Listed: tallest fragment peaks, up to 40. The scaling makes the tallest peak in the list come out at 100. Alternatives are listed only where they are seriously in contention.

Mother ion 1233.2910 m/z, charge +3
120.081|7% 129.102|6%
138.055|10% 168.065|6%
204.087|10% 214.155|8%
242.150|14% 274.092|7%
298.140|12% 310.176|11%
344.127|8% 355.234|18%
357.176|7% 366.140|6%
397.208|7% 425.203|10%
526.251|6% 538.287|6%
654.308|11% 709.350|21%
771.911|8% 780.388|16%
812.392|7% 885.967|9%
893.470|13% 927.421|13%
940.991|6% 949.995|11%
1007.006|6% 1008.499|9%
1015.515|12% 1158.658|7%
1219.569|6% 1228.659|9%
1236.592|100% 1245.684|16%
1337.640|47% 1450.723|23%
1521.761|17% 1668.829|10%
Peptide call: QLLLTQADKFSPAEVEQMFALTPMDLAGNIDYK, probability 99%
Precursor error: +2.5 ppm
Intensity explained: 89%
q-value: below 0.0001
Protein's organism: Homo sapiens
Neutral mass: 3696.851 Da
Residues the ladder does not order: Q1-L2, L4-F10, P12-E14, V15-E16, P23-M24, G28-N29, Y32-K33
What each peak is:
120.08 imm. F
129.10 y(1)-H2O+
214.16 a(2)+
242.15 b(2)+
298.14 internal PAE
310.18 y(2)+
344.13 internal PMD
355.23 b(3)+
357.18 internal VEQ
397.21 internal PAEV
425.20 y(3)+
526.25 internal PAEVE
538.29 y(4)+
654.31 internal PAEVEQ
709.35 y(6)+
771.91 b(14)++
780.39 y(7)+
885.97 b(16)++
893.47 y(8)+
940.99 b(17)-H2O++
950.00 b(17)++
1007.01 b(18)-NH3++
1008.50 y(9)+
1015.52 b(18)++
1158.66 b(10)+
1219.57 y(11)-NH3+
1228.66 b(11)-NH3+
1236.59 y(11)+
1245.68 b(11)+
1337.64 y(12)+
1450.72 y(13)+
1521.76 y(14)+
1668.83 y(15)+

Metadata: Sample organism: Homo sapiens. Recorded for this sample: material: right atrium biopsy; clinical group: mitral valve regurgitation; fraction: 5. Digestion enzyme: trypsin. MS2 spectra: HCD, acquired on Q Exactive.